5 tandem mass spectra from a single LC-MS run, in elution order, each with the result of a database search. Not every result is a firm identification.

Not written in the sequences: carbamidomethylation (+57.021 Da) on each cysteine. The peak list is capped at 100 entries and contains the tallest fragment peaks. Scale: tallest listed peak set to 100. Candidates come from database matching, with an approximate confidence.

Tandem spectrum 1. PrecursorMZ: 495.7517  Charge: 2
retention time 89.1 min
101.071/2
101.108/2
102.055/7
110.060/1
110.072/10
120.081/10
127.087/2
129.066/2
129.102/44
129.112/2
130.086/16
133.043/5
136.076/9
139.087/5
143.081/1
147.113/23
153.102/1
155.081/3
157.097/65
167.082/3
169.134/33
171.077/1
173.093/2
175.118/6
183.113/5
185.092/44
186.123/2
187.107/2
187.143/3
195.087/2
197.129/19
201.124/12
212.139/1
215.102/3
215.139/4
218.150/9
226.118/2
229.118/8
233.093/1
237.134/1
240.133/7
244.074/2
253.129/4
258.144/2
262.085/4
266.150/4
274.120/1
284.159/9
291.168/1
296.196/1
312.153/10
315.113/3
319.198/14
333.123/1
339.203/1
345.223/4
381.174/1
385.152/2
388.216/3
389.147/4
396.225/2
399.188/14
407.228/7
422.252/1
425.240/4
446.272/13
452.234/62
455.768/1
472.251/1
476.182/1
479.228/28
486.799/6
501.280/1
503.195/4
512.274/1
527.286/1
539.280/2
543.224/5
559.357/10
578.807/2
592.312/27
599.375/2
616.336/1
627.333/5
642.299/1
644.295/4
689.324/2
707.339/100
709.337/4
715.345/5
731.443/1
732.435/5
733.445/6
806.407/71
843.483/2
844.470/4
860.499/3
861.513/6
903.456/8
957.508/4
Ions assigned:
| m/z | ion |
|---|---|
| 147.113 | y1 |
| 218.150 | y2 |
| 319.198 | y3 |
| 479.228 | y4 |
| 592.312 | y5 |
| 707.339 | y6 |
| 806.407 | y7 |
| 903.456 | y8 |
| 452.234 | y8^2 |
| 185.092 | b2 |
| 284.159 | b3 |
| 399.188 | b4 |
| 512.274 | b5 |
| 129.102 | y1-H2O |
| 130.086 | y1-NH3 |
| 201.124 | y2-NH3 |
| 689.324 | y6-H2O |
| 167.082 | b2-H2O |
| 266.150 | b3-H2O |
| 381.174 | b4-H2O |
| 157.097 | a2 |
| 155.081 | internal-TA-H2O |
| 169.134 | internal-PV-CO |
| 173.093 | internal-TA |
| 187.107 | internal-VD-CO |
| 197.129 | internal-PV |
| 215.102 | internal-VD |
| 229.118 | internal-DI |
| 244.074 | internal-CT-H2O |
| 262.085 | internal-CT |
| 274.120 | internal-IC |
| 312.153 | internal-PVD |
| 315.113 | internal-CTA-H2O |
| 333.123 | internal-CTA |
| 389.147 | internal-DIC |
| 425.240 | internal-PVDI |
| 101.108 | imm K |
| 133.043 | imm C(cam) |
Sequence: SPVDICTAK
How sure: 0.99
Close rivals: none
Precursor mass error: +3.7 ppm
From protein: Antithrombin-III (SERPINC1, P01008)
Stretches of unproven order: none

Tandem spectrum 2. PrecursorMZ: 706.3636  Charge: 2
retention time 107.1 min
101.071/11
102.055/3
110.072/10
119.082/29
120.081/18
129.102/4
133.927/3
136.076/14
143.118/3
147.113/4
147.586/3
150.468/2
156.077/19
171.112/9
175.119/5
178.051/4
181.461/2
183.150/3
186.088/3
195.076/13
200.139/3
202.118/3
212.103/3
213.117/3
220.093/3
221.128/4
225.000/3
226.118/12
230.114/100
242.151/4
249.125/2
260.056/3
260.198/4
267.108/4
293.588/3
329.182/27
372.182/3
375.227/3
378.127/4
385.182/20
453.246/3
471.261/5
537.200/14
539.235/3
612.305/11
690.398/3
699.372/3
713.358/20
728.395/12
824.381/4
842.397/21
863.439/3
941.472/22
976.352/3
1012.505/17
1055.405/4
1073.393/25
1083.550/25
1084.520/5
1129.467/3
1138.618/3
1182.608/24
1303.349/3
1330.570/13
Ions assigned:
| m/z | ion |
|---|---|
| 156.077 | y1 |
| 385.182 | y3 |
| 612.305 | y6 |
| 713.358 | y7 |
| 842.397 | y8 |
| 941.472 | y9 |
| 1012.505 | y10 |
| 1083.550 | y11 |
| 1182.608 | y12 |
| 230.114 | b2 |
| 329.182 | b3 |
| 471.261 | b5 |
| 699.372 | b7 |
| 267.108 | y2-NH3 |
| 824.381 | y8-H2O |
| 212.103 | b2-H2O |
| 453.246 | b5-H2O |
| 202.118 | a2 |
| 143.118 | internal-VA-CO |
| 171.112 | internal-VA |
| 242.151 | internal-VAA |
| 101.071 | imm Q |
| 102.055 | imm E |
| 110.072 | imm H |
Sequence: TQVAAVETGGITQH
How sure: 0.99
Close rivals: none
Precursor mass error: +1.7 ppm
From protein: Translation initiation factor IF-2, mitochondrial (MTIF2, P46199)
Stretches of unproven order: T1-Q2, G9-I11, T12-Q13

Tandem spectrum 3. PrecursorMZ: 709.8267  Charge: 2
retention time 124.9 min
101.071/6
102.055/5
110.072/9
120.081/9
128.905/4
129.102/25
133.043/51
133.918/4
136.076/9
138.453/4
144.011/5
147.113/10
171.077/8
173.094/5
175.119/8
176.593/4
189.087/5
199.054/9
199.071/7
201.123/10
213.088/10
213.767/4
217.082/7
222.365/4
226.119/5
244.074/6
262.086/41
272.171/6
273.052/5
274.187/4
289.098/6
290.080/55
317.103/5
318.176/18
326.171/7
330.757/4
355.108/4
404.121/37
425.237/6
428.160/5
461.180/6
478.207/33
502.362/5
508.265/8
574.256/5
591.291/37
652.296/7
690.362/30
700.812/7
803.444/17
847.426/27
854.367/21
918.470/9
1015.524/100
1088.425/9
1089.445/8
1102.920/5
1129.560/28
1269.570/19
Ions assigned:
| m/z | ion |
|---|---|
| 147.113 | y1 |
| 318.176 | y3 |
| 478.207 | y4 |
| 591.291 | y5 |
| 690.362 | y6 |
| 803.444 | y7 |
| 918.470 | y8 |
| 1015.524 | y9 |
| 508.265 | y9^2 |
| 1129.560 | y10 |
| 290.080 | b2 |
| 404.121 | b3 |
| 129.102 | y1-H2O |
| 461.180 | y4-NH3 |
| 133.043 | a1 |
| 262.086 | a2 |
| 700.812 | precursor-H2O^2 |
| 213.088 | internal-PD |
| 326.171 | internal-PDI |
| 425.237 | internal-PDIV |
| 102.055 | imm E |
Sequence: CENPDIVLCGNK
How sure: 0.99
Close rivals: none
Precursor mass error: +4.1 ppm
From protein: Ras-related protein Rab-27A (RAB27A, P51159)
Stretches of unproven order: C1-E2, G10-N11

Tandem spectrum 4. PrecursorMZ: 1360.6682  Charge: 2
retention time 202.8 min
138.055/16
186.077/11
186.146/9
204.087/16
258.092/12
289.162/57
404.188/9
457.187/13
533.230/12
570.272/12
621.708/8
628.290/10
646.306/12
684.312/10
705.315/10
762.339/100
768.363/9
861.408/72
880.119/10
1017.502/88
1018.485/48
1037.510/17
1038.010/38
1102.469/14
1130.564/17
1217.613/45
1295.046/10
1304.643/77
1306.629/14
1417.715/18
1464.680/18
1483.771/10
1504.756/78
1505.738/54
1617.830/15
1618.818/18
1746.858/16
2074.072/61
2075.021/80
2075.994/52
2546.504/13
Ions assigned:
| m/z | ion |
|---|---|
| 289.162 | y2 |
| 404.188 | y3 |
| 533.230 | y4 |
| 705.315 | y6 |
| 762.339 | y7 |
| 861.408 | y8 |
| 1017.502 | y10 |
| 1130.564 | y11 |
| 1217.613 | y12 |
| 1304.643 | y13 |
| 1417.715 | y14 |
| 1504.756 | y15 |
| 1617.830 | y16 |
| 1037.510 | y20^2 |
| 646.306 | b7 |
| 1102.469 | b11 |
| 628.290 | b7-H2O |
| 258.092 | internal-PC |
| 457.187 | internal-PCAQ |
| 570.272 | internal-PCAQL |
| 1038.010 | y20^2 M+1 |
Sequence: ALSGSTEPCAQLSISSIGVVGTAEDNR via the M+1 peak
How sure: 0.80
Close rivals: ALSGSTEPCAQ[Deamidated]LSISSIGVVGTAEDNR (0.10)

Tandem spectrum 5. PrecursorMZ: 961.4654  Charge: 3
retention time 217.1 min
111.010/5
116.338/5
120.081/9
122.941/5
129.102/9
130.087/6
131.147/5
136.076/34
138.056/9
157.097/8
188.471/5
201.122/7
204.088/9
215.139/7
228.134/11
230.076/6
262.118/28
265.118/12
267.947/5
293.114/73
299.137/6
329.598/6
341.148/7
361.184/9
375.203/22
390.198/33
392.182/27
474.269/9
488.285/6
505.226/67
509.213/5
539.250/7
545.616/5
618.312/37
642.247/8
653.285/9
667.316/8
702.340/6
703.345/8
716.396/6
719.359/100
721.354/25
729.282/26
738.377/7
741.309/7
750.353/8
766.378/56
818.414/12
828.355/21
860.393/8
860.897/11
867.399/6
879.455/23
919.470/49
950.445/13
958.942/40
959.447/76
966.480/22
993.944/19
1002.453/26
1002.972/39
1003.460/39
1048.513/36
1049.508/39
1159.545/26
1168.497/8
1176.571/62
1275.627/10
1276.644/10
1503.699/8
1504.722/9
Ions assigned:
| m/z | ion |
|---|---|
| 390.198 | y3 |
| 505.226 | y4 |
| 618.312 | y5 |
| 719.359 | y6 |
| 818.414 | y7 |
| 919.470 | y8 |
| 1048.513 | y9 |
| 1176.571 | y10 |
| 1275.627 | y11 |
| 1503.699 | y14 |
| 958.942 | y18^2 |
| 1002.453 | y19^2 |
| 293.114 | b2 |
| 392.182 | b3 |
| 539.250 | b4 |
| 653.285 | b5 |
| 766.378 | b6 |
| 879.455 | b7 |
| 966.480 | b8 |
| 129.102 | y1-H2O |
| 130.087 | y1-NH3 |
| 702.340 | y6-NH3 |
| 1159.545 | y10-NH3 |
| 950.445 | y18-NH3^2 |
| 993.944 | y19-NH3^2 |
| 265.118 | a2 |
| 738.377 | a6 |
| 201.122 | internal-IS |
| 215.139 | internal-TI |
| 228.134 | internal-NI |
| 230.076 | internal-NN[Deamidated] |
| 262.118 | internal-FN |
| 299.137 | internal-PSN |
| 361.184 | internal-VFN |
| 375.203 | internal-FNI |
| 474.269 | internal-VFNI |
| 488.285 | internal-FNII |
| 120.081 | imm F |
| 136.076 | imm Y |
| 959.447 | y18^2 M+1 |
| 1049.508 | y9 M+1 |
Sequence: YEVFNIISPSNN[Deamidated]GGNVQETVTIDNEK
How sure: 0.70
Close rivals: YEVFNIISPSNNGGN[Deamidated]VQETVTIDNEK (0.15); YEVFNIISPSN[Deamidated]NGGNVQETVTIDNEK (0.15)
From protein: Gastrokine-2 (GKN2, Q86XP6)

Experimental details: Source organism: Homo sapiens. Fragmentation = HCD.